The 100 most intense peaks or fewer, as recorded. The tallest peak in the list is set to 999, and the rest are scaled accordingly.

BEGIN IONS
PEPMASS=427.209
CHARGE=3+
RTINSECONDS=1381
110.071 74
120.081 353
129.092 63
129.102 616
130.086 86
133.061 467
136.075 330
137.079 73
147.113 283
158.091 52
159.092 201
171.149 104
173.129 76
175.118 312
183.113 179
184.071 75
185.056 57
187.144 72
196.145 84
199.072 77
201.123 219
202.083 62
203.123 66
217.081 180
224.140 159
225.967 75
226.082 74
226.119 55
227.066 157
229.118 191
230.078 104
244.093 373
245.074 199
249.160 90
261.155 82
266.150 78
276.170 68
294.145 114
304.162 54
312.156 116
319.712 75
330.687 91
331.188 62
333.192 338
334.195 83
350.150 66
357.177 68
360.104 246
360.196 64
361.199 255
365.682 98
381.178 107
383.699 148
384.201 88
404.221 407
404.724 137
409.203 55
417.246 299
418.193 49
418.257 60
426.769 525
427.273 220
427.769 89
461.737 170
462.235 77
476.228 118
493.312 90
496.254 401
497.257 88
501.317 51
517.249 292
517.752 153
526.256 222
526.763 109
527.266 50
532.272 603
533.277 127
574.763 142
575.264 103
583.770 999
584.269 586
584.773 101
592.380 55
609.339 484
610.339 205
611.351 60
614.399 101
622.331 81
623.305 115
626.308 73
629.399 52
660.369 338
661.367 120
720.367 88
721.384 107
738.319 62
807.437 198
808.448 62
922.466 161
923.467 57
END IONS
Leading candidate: LDEDFKDLER
P(correct): 99%
Explained intensity: 42% | Backbone bonds with an ion: 9 of 9 | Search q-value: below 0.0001
Peaks accounted for: F immonium = 120.081, y(1)-NH3 = 158.091, y(1) = 175.118, a(2) = 201.123, b(2) = 229.118, y(2) = 304.162, y(5)++ = 330.687, y(5)++ M+1 = 331.188, int(DED) = 360.104, y(6)++ = 404.221, y(6)++ M+1 = 404.724, y(3) = 417.246, y(7)++ = 461.737, y(7)++ M+1 = 462.235, y(8)-H2O++ = 517.249, y(8)-H2O++ M+1 = 517.752, y(8)++ = 526.256, y(8)++ M+1 = 526.763, y(8)++ M+2 = 527.266, y(4) = 532.272, y(4) M+1 = 533.277, y(9)-H2O++ = 574.763, y(9)-H2O++ M+1 = 575.264, y(9)++ = 583.770, y(9)++ M+1 = 584.269, y(9)++ M+2 = 584.773, y(5) = 660.369, y(5) M+1 = 661.367, y(6) = 807.437, y(7) = 922.466, y(7) M+1 = 923.467

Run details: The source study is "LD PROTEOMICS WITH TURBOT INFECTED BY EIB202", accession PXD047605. The sample is from Scophthalmus maximus. Proteolysis was carried out with trypsin. MS2 spectra: HCD, acquired on Q Exactive HF.